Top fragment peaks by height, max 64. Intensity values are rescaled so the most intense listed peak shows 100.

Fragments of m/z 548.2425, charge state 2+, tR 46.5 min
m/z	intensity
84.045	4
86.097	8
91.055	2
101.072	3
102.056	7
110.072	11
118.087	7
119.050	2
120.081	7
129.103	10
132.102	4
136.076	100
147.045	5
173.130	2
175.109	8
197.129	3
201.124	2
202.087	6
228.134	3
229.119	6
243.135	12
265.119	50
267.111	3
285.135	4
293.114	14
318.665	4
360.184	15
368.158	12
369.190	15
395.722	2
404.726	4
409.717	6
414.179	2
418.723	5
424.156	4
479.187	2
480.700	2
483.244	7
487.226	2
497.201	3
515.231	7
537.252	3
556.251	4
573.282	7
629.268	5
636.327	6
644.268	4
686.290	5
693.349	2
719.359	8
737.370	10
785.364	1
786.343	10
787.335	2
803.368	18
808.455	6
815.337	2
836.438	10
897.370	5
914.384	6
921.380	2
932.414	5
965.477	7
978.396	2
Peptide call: YETEHFNGV
ID confidence: 99%
Modifications: none
Calculated monoisotopic mass: 1094.4669 Da
Precursor mass error: +3.2 ppm
Measured neutral mass: 1094.470 Da
Peak assignments: 84.045: imm. E-H2O | 102.056: imm. E | 110.072: imm. H | 118.087: y1 | 120.081: imm. F | 136.076: imm. Y | 175.109: y2 | 265.119: a2 | 267.111: int(EH) | 285.135: int(HF) | 293.114: b2 | 368.158: int(TEH) | 414.179: int(EHF) | 480.700: b8-H2O²⁺ | 497.201: int(ETEH) | 515.231: int(TEHF) | 556.251: y5-NH3 | 573.282: y5 | 785.364: y7-H2O | 786.343: y7-NH3 | 803.368: y7 | 921.380: b7 | 932.414: y8 | 978.396: b8

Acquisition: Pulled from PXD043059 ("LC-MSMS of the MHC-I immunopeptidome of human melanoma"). The sample under study is from Homo sapiens. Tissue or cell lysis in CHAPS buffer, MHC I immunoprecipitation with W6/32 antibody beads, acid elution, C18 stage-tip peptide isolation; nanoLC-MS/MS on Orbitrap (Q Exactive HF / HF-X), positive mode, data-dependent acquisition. Keep in mind that nobody digested this sample with a protease before measuring it.